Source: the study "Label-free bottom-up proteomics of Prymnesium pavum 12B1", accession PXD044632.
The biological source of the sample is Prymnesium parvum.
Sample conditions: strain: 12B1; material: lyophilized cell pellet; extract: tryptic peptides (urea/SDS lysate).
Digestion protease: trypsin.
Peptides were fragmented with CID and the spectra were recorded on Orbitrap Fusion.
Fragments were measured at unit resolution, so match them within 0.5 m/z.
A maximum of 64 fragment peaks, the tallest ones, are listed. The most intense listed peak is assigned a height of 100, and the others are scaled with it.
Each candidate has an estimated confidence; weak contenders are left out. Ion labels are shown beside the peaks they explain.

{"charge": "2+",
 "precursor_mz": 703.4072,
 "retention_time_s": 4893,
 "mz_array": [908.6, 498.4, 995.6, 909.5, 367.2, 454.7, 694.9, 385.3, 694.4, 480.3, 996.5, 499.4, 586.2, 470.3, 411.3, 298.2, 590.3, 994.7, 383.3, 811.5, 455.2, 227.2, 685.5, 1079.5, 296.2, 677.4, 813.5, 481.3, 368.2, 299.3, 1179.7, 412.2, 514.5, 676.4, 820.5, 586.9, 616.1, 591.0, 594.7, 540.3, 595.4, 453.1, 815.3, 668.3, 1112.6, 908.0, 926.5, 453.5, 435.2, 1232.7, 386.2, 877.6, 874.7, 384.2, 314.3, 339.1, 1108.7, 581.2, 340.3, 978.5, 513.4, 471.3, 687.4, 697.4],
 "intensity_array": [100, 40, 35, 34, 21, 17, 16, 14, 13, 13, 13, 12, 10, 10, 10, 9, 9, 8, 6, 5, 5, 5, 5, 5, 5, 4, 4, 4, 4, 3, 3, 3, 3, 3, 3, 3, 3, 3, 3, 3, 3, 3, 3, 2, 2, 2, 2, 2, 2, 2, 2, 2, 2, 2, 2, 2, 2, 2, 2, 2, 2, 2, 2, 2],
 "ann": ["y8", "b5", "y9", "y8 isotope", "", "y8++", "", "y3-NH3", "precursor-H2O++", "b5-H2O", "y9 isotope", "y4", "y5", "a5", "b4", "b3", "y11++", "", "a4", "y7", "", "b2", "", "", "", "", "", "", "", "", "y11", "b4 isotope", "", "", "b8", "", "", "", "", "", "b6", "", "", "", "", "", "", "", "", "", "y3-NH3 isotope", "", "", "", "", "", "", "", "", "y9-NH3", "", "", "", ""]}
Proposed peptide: LLALSPPQSPINR - 99%
PTMs: none; Chemical formula: C63H108N18O18; Error: -6.4 ppm; Bond coverage: 7 of 12; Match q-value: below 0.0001; Organism: Prymnesium parvum; Measured neutral mass: 1404.800 Da